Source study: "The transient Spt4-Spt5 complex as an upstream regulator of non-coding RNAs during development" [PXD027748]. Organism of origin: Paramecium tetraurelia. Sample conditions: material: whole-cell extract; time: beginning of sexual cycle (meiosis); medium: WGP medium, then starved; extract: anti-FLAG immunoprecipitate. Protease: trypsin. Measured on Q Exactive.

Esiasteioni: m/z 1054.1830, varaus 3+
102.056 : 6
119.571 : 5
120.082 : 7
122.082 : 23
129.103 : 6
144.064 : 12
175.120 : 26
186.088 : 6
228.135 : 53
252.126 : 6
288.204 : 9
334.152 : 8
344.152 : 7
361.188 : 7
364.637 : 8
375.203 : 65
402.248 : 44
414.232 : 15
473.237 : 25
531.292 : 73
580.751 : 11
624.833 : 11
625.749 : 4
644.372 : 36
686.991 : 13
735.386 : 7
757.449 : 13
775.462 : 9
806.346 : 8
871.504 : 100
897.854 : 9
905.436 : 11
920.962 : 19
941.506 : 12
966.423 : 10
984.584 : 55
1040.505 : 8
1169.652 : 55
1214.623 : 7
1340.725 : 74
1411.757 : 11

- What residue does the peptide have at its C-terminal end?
  It is arginine (R).

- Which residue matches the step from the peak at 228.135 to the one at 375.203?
  Between the peaks lies a gap of 147.068, matching phenylalanine (F), for which the residue mass is 147.068.

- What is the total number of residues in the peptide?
  A total of 30 residues.

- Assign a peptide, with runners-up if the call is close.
  INFVNDCVGSEAVEASNAGNGQINLLENLR
Match confidence: 0.99

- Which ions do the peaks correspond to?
  y(1) +R = 175.120; y(2) +L = 288.204; y(3) +N = 402.248; y(4) +E = 531.292; y(5) +L = 644.372; y(6) +L = 757.449; y(7) +N = 871.504; y(8) +I = 984.584; y(10) +GQ = 1169.652; y(12) +GN = 1340.725; y(13) +A = 1411.757; b(2) +IN = 228.135; b(3) +F = 375.203; b(7) = 806.346; b(8) +V = 905.436; internal NA = 186.088; internal NFV = 361.188; imm. E = 102.056; imm. F = 120.082

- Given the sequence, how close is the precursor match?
  The theoretical value, m/z 1054.1824, yields a relative error of +0.5 ppm.

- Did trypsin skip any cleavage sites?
  Zero.